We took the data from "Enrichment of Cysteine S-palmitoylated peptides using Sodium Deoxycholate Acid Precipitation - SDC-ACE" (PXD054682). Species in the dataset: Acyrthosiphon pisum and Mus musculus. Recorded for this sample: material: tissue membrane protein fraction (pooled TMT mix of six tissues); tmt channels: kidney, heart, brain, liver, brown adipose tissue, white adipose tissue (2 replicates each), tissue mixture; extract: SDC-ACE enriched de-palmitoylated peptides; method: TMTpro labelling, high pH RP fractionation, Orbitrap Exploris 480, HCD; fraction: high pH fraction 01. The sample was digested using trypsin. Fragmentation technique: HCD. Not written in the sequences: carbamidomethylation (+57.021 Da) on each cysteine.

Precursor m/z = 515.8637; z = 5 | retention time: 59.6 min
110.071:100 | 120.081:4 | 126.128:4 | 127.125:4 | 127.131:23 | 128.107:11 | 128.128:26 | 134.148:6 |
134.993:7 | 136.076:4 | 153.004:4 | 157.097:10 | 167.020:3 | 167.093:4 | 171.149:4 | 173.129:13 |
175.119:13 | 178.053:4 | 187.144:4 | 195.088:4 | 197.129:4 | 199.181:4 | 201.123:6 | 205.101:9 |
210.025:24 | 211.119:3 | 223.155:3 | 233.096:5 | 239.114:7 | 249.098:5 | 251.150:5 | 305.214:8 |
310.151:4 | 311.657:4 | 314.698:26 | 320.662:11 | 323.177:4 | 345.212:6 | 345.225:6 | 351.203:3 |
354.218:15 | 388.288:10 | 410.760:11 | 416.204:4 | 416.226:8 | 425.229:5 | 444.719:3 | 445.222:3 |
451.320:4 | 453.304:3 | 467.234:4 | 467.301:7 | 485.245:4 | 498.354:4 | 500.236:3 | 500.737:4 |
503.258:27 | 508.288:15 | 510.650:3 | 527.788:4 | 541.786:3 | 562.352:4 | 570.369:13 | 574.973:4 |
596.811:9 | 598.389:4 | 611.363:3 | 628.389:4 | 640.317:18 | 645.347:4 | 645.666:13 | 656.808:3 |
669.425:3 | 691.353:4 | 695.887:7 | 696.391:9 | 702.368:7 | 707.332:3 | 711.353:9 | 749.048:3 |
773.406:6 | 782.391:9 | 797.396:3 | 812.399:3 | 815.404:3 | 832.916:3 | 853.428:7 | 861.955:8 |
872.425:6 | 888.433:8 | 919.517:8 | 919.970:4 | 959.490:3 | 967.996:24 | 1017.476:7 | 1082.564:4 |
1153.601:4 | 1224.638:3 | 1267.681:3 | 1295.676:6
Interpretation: VTMATHPDGFRLEGPLAAAHSSGPR (prob. 90%)
Monoisotopic mass: 2574.2761 Da
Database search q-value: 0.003
Peak annotations: y1 at 175.119 | y4 at 416.226 | y5 at 503.258 | y6 at 640.317 | y6²⁺ at 320.662 | y7 at 711.353 | y8 at 782.391 | y9 at 853.428 | y17²⁺ at 861.955 | y17³⁺ at 574.973 | y19²⁺ at 967.996 | y19³⁺ at 645.666 | y20³⁺ at 691.353 | b2 at 201.123 | y5-H2O at 485.245 | y6-H2O²⁺ at 311.657 | b19-H2O²⁺ at 959.490 | a2 at 173.129 | int ATH at 310.151 | imm. H at 110.071 | imm. F at 120.081